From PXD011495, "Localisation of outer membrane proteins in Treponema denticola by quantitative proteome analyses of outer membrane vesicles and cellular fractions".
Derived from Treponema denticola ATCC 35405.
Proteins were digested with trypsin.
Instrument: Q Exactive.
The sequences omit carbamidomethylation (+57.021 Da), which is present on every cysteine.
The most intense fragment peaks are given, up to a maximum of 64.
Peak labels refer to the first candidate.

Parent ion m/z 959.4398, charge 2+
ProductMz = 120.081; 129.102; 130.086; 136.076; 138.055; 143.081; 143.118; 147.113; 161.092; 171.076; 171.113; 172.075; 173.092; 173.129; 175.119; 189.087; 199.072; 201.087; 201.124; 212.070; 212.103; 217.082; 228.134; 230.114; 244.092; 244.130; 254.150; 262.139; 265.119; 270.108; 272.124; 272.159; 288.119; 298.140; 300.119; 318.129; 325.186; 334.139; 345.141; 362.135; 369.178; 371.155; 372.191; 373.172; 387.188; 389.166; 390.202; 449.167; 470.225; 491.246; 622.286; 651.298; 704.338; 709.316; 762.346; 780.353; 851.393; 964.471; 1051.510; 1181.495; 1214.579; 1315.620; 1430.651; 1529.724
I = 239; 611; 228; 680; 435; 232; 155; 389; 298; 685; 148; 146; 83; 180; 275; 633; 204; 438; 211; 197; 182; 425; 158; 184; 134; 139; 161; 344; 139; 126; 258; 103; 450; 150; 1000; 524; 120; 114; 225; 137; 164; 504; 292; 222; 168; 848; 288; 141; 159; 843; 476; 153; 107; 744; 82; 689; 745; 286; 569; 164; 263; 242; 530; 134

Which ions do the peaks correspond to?
y1-H2O 129.102; y1-NH3 130.086; immonium Y 136.076; internal-AA 143.081; internal-AV-CO 143.118; y1 147.113; a2 161.092; b2-H2O 171.076; internal-AV 171.113; internal-EA-CO 173.092; internal-SL-CO 173.129; b2 189.087; internal-SE-H2O 199.072; internal-EA 201.087; internal-SL 201.124; internal-TQ-H2O 212.103; internal-SE 217.082; internal-TQ 230.114; internal-QD 244.092; y2-H2O 244.130; internal-SLA-H2O 254.150; y2 262.139; internal-TY 265.119; internal-SEA-H2O 270.108; internal-SLA 272.159; internal-SEA 288.119; b3-H2O 300.119; b3 318.129; internal-TQD 345.141; b4-H2O 371.155; y3-H2O 372.191; y3-NH3 373.172; internal-SEAV 387.188; b4 389.166; y3 390.202; b5-H2O 470.225; y4 491.246; y5 622.286; y6 709.316; y7-H2O 762.346; y7 780.353; y8 851.393; y9 964.471; y10 1051.510; y11 1214.579; y12 1315.620; y13 1430.651; y14 1529.724

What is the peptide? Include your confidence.
TSEAVDTYSLAASMTQDK, confident, 99%

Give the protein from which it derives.
Lipoprotein, putative (TDE_1656, Q73M54), residues 485 to 502.

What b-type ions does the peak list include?
b2, b3 and b4.